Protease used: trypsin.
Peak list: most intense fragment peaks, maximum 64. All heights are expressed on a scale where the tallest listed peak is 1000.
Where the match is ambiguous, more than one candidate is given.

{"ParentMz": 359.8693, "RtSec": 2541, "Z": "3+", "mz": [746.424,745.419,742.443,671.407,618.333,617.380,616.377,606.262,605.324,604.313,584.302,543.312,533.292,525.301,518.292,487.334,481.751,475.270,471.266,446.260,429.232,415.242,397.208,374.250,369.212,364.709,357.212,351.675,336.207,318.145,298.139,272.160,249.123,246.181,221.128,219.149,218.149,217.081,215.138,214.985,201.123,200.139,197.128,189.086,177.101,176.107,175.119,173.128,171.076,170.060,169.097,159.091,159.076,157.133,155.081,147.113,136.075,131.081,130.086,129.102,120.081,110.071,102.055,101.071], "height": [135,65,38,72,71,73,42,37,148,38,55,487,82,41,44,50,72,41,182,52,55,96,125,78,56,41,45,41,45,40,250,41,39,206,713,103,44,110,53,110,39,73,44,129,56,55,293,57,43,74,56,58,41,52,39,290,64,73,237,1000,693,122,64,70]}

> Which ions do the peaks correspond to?
102.055 (immonium E) | 120.081 (immonium F) | 129.102 (y(1)-18) | 130.086 (y(1)-17) | 131.081 (int SA-28) | 147.113 (y(1)) | 159.076 (int SA) | 169.097 (int PA) | 200.139 (int AK) | 221.128 (a(2)) | 246.181 (y(2)) | 249.123 (b(2)) | 272.160 (y(5)(2+)) | 298.139 (int PAE) | 318.145 (b(3)-18) | 336.207 (y(6)(2+)) | 357.212 (y(3)-18) | 397.208 (int PAEV) | 415.242 (y(8)(2+)) | 429.232 (y(4)-17) | 446.260 (y(4)) | 525.301 (y(5)-18) | 543.312 (y(5)) | 671.407 (y(6)) | 742.443 (y(7))

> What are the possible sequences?
TFSAKPAEVK, very high, 99%

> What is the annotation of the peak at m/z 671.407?
The peak at m/z 671.407 is assigned to y(6), which represents the last 6 residues (KPAEVK), charge 1+.

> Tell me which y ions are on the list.
y1, y2, y4, y5, y6, y7 and y8.